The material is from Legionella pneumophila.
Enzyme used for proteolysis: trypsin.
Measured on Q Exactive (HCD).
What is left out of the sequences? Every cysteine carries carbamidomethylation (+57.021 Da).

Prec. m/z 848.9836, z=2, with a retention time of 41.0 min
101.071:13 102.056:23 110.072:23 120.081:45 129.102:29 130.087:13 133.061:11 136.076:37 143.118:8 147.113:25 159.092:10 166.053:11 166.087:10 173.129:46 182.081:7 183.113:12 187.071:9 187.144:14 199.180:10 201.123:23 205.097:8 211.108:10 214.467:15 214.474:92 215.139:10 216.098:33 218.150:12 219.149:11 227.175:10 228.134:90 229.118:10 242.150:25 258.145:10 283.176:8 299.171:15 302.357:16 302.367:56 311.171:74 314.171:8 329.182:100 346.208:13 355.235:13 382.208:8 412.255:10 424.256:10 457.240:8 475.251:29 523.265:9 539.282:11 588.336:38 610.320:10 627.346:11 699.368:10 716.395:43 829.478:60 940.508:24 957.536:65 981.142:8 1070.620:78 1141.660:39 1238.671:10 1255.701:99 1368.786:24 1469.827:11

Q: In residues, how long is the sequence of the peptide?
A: Peptide length = 15 residues.

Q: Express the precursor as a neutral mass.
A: Mass (neutral) 1695.953 Da, computed as (m/z − 1.00728) × 2.

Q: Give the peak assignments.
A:
101.071	Imm-Q
102.056	Imm-E
129.102	y1-H2O+
130.087	y1-NH3+
147.113	y1+
187.144	int TL-CO
201.123	y2-NH3+
211.108	b2-NH3+
215.139	int TL
216.098	int NT
218.150	y2+
228.134	b2+
242.150	int LQ
299.171	int LNA
311.171	b3-H2O+
329.182	b3+
346.208	y3+
355.235	int LQL
412.255	int LNAL
424.256	b4-H2O+
457.240	y4-H2O+
475.251	y4+
539.282	b5-NH3+
588.336	y5+
610.320	b6-NH3+
627.346	b6+
699.368	y6-NH3+
716.395	y6+
829.478	y7+
940.508	y8-NH3+
957.536	y8+
1070.620	y9+
1141.660	y10+
1238.671	y11-NH3+
1255.701	y11+
1368.786	y12+
1469.827	y13+

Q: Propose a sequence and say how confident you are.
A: INTLNALQLQLEQAK - firm, 99%